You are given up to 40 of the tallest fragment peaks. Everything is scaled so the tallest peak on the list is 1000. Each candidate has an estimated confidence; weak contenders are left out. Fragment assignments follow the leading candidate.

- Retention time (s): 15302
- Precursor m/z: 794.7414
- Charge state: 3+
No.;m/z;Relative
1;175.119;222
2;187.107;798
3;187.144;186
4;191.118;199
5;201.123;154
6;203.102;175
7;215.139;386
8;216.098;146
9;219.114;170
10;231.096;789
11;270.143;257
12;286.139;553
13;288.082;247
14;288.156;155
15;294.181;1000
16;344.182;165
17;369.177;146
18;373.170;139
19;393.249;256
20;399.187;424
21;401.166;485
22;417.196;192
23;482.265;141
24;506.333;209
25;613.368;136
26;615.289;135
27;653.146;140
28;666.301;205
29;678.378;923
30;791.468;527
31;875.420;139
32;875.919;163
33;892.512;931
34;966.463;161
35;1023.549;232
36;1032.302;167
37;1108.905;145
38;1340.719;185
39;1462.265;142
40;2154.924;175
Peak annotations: y2 +FK (294.181), y3 +V (393.249), y4 +I (506.333), y6 +GD (678.378), y7 +L (791.468), y8 +T (892.512), y9 +M (1023.549), b2 +SV (187.107), b3 +T (288.156), b4 +E (417.196), b3-18 (270.143), b4-18 (399.187), int IT-28 (187.144), int VT (201.123), int TE-28 (203.102), int IT (215.139), int TN (216.098), int TE (231.096), int LN[Deamidated]G (286.139), int N[Deamidated]GD (288.082), int TEL (344.182), int LN[Deamidated]GD (401.166)
Proposed peptide: SVTELN[Deamidated]GDIITNTMTLGDIVFK
ID confidence: 75%
Not ruled out: SVTELNGDIITN[Deamidated]TMTLGDIVFK (confidence 10%)
Same sequence; the site is what is uncertain.
Protein match: Fatty acid-binding protein, liver (FABP1, P07148)
Measured neutral mass: 2381.202 Da

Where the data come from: Sample organism: Homo sapiens. The sample: material: colon mucosa biopsy; clinical group: rheumatoid arthritis, gastrointestinal healthy; method: label-free LC-MS/MS, Q Exactive Plus, positive DDA. The proteins underwent trypsin digestion. Fragmentation = HCD.